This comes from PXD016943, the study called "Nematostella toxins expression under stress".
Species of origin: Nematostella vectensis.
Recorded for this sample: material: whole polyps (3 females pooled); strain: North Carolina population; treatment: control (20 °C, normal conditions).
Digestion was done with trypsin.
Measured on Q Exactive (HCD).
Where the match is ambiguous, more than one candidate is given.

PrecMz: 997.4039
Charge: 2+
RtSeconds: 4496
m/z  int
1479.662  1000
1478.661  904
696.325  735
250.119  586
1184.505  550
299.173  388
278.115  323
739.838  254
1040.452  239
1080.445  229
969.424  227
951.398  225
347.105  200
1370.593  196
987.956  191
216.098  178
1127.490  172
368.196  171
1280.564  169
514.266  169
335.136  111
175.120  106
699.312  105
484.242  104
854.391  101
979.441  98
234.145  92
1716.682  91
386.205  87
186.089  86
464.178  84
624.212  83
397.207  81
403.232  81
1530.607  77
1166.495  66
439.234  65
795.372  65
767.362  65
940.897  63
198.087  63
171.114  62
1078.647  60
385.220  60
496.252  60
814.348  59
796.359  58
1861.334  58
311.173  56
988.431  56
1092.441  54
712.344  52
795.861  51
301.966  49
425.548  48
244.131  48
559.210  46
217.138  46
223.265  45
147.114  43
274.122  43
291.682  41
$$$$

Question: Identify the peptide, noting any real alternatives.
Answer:
1) NYGEC[+57.0215]WGSADSAPDSYSK, 0.99

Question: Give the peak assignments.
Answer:
| m/z | ion |
|---|---|
| 696.325 | y6 |
| 250.119 | a2 |
| 1184.505 | y12 |
| 278.115 | b2 |
| 1040.452 | y10 |
| 969.424 | y9 |
| 951.398 | y9-H2O |
| 347.105 | int(GEC[+57.0215]) |
| 1370.593 | y13 |
| 216.098 | int(GSA) |
| 1127.490 | y11 |
| 335.136 | b3 |
| 484.242 | y4 |
| 854.391 | y8 |
| 234.145 | y2 |
| 1716.682 | y16 |
| 464.178 | b4 |
| 624.212 | b5 |
| 397.207 | y3 |
| 1530.607 | y14 |
| 1166.495 | y12-H2O |
| 767.362 | y7 |
| 198.087 | int(GSA-H2O) |
| 147.114 | y1 |

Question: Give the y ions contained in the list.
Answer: y1, y2, y3, y4, y6, y7, y8, y9, y10, y11, y12, y13, y14 and y16.